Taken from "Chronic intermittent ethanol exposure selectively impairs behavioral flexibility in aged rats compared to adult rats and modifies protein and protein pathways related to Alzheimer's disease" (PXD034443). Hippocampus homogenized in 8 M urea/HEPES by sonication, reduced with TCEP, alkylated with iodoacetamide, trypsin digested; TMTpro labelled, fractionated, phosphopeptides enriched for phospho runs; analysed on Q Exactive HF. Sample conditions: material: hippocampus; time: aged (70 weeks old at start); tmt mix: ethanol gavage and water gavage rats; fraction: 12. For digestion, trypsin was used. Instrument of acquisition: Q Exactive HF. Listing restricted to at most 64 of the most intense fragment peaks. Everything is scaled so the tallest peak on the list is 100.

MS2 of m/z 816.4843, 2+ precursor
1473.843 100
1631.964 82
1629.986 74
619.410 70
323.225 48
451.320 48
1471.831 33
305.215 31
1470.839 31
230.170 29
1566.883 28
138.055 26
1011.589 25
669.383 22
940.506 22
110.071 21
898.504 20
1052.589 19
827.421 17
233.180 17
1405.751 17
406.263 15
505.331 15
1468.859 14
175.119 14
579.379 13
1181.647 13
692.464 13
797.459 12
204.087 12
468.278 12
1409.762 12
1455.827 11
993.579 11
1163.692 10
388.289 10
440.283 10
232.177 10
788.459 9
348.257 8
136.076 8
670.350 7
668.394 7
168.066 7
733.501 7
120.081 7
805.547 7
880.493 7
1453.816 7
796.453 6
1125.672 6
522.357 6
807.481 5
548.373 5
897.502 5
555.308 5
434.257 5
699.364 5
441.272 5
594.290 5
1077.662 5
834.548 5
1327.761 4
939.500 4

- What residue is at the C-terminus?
  K (lysine).

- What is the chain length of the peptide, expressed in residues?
  Peptide length = 9 residues.

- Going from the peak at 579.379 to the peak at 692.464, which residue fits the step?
  The spacing of 113.085 matches leucine or isoleucine (L/I), whose residue mass is 113.084.

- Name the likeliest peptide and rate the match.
  * (tmtpro)-YSGSQLLQK(tmtpro) | very strong

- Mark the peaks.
  451.320 = y1, 579.379 = y2, 692.464 = y3, 805.547 = y4, 1077.662 = y7, 468.278 = b1, 555.308 = b2, 699.364 = b4, 827.421 = b5, 940.506 = b6, 1181.647 = b8, 440.283 = a1, 807.481 = precursor-H2O++, 1631.964 = precursor, 136.076 = immonium Y, 305.215 = cleaved tag
Probable co-eluting peptide: (tmtpro)-TVYQTLPAK(tmtpro) (2+), giving 505.331 = b2, 522.357 = y2, 619.410 = y3, 668.394 = b3, 796.453 = b4, 897.502 = b5